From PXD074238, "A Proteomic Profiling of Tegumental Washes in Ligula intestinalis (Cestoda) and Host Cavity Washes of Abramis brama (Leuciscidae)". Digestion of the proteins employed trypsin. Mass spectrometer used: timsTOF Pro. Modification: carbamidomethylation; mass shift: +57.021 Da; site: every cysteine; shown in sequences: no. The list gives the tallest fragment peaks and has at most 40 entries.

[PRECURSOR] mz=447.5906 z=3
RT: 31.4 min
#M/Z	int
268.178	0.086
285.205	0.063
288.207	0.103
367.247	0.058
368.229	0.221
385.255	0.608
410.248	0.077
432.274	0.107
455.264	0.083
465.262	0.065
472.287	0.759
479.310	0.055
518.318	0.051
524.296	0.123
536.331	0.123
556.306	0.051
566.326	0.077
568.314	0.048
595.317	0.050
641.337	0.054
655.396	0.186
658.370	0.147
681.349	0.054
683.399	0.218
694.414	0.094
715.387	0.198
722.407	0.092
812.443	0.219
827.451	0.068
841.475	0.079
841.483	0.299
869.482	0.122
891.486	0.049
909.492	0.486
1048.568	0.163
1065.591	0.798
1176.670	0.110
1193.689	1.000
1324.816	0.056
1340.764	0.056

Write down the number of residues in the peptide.
Length: 11 residues.

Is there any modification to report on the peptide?
No modifications to list.

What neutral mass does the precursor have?
Multiplying (m/z − 1.00728) by 3 gives a neutral mass of 1339.750 Da.

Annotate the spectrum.
288.207 y2; 385.255 y3; 472.287 y4; 658.370 y5; 715.387 y6; 812.443 y7; 909.492 y8; 1065.591 y9; 1193.689 y10; 432.274 b3; 683.399 b6; 869.482 b7; 367.247 y3-H2O; 368.229 y3-NH3; 455.264 y4-NH3; 641.337 y5-NH3; 891.486 y8-H2O; 1048.568 y9-NH3; 524.296 y9-H2O++; 1176.670 y10-NH3; 841.483 a7; 1340.764 prec; 285.205 internal-KR; 479.310 internal-KRPP

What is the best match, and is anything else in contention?
FKRPPGWSPLR
Chance of being right: 99%

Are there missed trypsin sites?
Missed sites: 1, after K2.